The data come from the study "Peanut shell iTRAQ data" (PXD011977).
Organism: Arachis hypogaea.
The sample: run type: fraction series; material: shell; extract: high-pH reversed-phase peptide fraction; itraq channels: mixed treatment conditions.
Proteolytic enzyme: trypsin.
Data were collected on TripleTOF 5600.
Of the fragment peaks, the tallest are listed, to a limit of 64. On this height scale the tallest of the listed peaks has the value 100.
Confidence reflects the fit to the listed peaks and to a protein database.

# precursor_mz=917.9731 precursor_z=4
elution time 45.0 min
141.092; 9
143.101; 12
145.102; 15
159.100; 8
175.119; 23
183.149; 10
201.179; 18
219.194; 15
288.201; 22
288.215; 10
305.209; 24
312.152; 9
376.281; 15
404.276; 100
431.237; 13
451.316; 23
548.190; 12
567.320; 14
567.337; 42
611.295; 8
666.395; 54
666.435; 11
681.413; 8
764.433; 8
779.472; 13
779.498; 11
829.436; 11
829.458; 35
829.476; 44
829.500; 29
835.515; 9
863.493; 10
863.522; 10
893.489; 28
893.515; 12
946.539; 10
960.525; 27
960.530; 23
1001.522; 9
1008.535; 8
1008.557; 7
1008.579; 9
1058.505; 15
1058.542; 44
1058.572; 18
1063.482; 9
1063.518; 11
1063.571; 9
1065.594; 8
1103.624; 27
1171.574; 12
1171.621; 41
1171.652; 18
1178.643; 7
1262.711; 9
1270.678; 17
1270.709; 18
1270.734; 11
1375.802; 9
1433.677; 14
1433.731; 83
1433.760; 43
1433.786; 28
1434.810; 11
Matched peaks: 451.316: y1 | 893.515: y5 | 1103.624: y7 | 764.433: b8 | 863.522: b9 | 1262.711: b13 | 1375.802: b14 | 946.539: b10-18 | 835.515: a9 | 305.209: intact tag
Match: [Acetyl]-AAAAARPIVTVQALEGDM[Oxidation]ATDSAPTVPLPDVMK[iTRAQ8plex] - 60%
Neutral mass: 3667.863 Da